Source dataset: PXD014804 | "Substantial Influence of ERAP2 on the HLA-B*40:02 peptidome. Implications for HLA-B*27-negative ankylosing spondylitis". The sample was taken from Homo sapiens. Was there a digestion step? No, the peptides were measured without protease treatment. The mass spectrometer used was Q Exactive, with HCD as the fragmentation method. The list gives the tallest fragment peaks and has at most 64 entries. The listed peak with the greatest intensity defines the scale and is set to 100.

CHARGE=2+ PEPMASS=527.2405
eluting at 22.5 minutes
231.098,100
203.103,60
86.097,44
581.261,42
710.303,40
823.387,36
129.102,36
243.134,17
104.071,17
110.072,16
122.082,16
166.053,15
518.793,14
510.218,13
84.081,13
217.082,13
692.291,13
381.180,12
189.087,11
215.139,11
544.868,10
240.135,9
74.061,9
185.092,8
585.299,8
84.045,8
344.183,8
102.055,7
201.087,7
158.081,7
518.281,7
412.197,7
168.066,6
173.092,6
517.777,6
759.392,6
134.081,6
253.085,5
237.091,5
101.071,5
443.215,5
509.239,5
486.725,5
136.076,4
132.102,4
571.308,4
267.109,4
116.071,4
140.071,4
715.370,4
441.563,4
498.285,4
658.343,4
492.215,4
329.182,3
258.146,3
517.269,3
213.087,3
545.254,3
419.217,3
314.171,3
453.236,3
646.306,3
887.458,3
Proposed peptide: TEIEAEKSM[+15.9949]
Confidence: high
Elemental formula: C42H72N10O19S | Precursor mass error: -3.0 ppm | Share of listed intensity explained: 68% | Bonds covered: 7 of 8 | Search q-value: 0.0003 | Protein: Lipopolysaccharide-responsive and beige-like anchor protein (LRBA, P50851) | Organism: Homo sapiens | Measured neutral mass: 1052.466 Da | Order taken from the database: T1-E2
Ions assigned: 166.05 (y_1 +M[+15.9949]), 253.09 (y_2 +S), 381.18 (y_3 +K), 510.22 (y_4 +E), 581.26 (y_5 +A), 710.30 (y_6 +E), 823.39 (y_7 +I), 412.20 (y_7++), 231.10 (b_2 +TE), 344.18 (b_3 +I), 189.09 (y_2-CH4SO), 492.22 (y_4-H2O), 646.31 (y_6-CH4SO), 692.29 (y_6-H2O), 759.39 (y_7-CH4SO), 213.09 (b_2-H2O), 74.06 (a_1), 203.10 (a_2), 173.09 (EA-CO internal), 201.09 (EA internal), 215.14 (EI-CO internal), 240.14 (EK-H2O internal), 243.13 (EI internal), 258.15 (EK internal), 314.17 (IEA internal), 329.18 (AEK internal), 443.22 (EIEA internal), 84.05 (immonium E-H2O), 84.08 (immonium K-NH3), 86.10 (immonium L/I), 102.06 (immonium E)